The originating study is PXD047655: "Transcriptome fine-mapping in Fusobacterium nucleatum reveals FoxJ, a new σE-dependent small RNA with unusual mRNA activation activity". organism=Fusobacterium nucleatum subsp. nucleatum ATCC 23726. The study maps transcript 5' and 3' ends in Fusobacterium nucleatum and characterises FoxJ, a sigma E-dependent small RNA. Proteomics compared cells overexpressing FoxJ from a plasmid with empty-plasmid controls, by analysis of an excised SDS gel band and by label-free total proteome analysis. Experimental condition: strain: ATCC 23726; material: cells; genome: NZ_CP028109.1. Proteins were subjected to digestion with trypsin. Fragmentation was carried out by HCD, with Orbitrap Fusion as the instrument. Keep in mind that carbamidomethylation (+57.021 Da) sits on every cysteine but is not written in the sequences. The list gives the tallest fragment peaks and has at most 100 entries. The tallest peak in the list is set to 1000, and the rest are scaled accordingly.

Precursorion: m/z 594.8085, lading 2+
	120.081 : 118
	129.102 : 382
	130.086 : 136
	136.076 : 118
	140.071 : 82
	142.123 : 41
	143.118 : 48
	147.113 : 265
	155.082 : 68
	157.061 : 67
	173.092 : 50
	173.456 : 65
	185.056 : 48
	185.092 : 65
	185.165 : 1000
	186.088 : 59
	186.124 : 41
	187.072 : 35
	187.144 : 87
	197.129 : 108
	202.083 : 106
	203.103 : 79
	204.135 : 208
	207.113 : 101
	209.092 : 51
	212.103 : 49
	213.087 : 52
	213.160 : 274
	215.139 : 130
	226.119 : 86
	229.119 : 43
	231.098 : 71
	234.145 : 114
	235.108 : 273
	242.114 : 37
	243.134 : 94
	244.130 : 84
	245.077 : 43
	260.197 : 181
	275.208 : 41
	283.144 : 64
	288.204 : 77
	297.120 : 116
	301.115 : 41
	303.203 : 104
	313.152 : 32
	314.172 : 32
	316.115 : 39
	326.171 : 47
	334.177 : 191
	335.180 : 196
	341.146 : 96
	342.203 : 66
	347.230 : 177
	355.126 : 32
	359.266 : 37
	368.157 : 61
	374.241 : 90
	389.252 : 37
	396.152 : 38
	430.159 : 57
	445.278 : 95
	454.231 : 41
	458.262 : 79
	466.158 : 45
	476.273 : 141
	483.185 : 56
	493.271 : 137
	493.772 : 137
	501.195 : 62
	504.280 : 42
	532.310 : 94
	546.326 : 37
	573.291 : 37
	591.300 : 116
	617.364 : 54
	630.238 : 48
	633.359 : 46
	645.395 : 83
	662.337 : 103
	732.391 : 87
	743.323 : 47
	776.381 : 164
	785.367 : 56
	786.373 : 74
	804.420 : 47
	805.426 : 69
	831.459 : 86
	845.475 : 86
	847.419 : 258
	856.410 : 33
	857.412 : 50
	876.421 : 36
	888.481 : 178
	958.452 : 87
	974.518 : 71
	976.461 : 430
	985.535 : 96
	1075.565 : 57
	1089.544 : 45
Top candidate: VIEANADELSK
Confidence: 99%
Mods: none
Chemical formula: C50H85N13O20
Monoisotopic mass: 1187.6034 Da
Error: -0.8 ppm
Explained intensity: 40%
Backbone bonds with an ion: 10 of 10
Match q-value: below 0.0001
Labelled peaks: {"a2": 185.165, "y9": 976.461, "y1-H2O": 129.102, "b2": 213.160, "y1": 147.113, "y8": 847.419, "y3": 347.230, "y7": 776.381, "y4": 476.273, "y1-NH3": 130.086, "y5": 591.300, "y2": 234.145, "y6": 662.337, "y9-H2O": 958.452, "y4-H2O": 458.262, "b3": 342.203, "NADE internal": 430.159, "y10": 1089.544, "NAD internal": 301.115, "ADE internal": 316.115, "y5-H2O": 573.291, "IEA internal": 314.172}